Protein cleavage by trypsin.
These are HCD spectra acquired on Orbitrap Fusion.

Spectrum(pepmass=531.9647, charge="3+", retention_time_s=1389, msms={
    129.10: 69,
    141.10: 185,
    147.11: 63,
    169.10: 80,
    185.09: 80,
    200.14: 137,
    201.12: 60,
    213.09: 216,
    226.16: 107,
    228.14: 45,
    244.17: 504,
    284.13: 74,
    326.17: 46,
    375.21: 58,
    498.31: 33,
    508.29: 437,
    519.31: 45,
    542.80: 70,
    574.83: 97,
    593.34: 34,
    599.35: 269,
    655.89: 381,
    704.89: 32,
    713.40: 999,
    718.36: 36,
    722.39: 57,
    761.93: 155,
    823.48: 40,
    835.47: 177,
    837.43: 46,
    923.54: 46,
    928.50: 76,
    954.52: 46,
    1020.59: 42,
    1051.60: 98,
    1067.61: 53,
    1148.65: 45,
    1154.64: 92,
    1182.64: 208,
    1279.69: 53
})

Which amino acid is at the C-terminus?
Lysine [K].

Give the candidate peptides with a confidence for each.
1) APDIIRPLSQQMPK (confidence 99%)

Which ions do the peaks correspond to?
- 713.40: y12 2+
- 244.17: y2
- 508.29: y13 3+
- 655.89: y11 2+
- 599.35: y10 2+
- 213.09: int(PD)
- 141.10: a2
- 761.93: y13 2+
- 226.16: y2-H2O
- 185.09: int(PD-CO)
- 169.10: b2
- 928.50: y8
- 284.13: b3
- 542.80: y9 2+
- 129.10: y1-H2O
- 147.11: y1
- 201.12: int(LS)
- 375.21: y3
- 326.17: int(PDI)
- 718.36: y6
- 498.31: int(DIIR)
- 704.89: y12-NH3 2+